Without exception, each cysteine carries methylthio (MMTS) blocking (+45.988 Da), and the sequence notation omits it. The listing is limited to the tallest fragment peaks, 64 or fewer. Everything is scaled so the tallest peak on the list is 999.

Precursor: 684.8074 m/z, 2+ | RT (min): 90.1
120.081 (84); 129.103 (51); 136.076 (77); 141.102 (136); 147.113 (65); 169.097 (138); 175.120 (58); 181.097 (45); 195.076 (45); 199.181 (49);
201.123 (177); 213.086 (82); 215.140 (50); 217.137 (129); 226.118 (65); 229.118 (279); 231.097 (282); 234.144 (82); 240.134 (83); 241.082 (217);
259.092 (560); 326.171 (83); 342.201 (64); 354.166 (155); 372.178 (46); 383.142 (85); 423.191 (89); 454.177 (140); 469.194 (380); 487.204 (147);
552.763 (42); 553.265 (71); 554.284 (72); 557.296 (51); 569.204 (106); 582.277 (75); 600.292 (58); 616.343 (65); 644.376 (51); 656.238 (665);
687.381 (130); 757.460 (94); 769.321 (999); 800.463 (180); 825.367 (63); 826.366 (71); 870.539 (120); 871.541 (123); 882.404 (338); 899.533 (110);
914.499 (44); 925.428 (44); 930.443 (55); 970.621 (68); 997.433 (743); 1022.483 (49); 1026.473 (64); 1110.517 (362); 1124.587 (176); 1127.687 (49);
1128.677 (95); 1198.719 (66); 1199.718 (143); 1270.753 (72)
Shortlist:
* EEIDILSDACSK | very strong, 99%
Molecular formula: C55H93N13O23S2
Calculated mass: 1367.5949 Da
Mass error: +3.9 ppm
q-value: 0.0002
Residues whose order the peaks leave open: none
Peak identities:
129.103: y1-18
147.113: y1
201.123: internal LS
229.118: internal ID
231.097: a2
234.144: y2
241.082: b2-18
259.092: b2
342.201: internal IDI
354.166: b3-18
372.178: b3
383.142: y3
454.177: y4
469.194: b4-18
487.204: b4
569.204: y5
582.277: b5-18
600.292: b5
656.238: y6
769.321: y7
882.404: y8
997.433: y9
1110.517: y10

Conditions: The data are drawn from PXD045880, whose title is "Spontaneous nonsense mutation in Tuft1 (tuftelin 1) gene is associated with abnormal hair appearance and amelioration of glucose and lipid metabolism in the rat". Sample: Rattus norvegicus. The protease used was trypsin. MS2 spectra: HCD, acquired on Orbitrap Exploris 480.